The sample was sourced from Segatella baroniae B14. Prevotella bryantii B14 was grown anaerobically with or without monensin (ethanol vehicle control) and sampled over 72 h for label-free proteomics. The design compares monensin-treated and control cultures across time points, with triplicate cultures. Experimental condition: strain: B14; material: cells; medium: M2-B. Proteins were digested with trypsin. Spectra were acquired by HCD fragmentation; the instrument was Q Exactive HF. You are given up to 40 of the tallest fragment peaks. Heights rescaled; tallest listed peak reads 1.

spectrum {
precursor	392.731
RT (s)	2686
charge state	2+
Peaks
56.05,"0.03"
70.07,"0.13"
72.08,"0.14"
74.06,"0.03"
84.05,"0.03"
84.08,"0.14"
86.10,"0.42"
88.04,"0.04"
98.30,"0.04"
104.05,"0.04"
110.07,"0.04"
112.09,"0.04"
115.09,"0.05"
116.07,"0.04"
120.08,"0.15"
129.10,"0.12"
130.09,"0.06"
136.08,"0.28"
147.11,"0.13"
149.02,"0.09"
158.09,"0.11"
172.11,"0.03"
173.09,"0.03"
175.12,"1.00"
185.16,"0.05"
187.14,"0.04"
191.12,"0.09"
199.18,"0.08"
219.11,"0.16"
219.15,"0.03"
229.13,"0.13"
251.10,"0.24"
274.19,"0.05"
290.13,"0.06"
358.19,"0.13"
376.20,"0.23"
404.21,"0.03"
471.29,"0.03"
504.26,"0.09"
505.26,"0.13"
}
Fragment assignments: 147.11 y1, 471.29 y4, 129.10 y1-H2O, 130.09 y1-NH3, 173.09 a2, 70.07 P immonium, 84.05 E-H2O immonium, 84.08 K-NH3 immonium, 86.10 L/I immonium
Candidate: AEIPNLK
Confidence: likely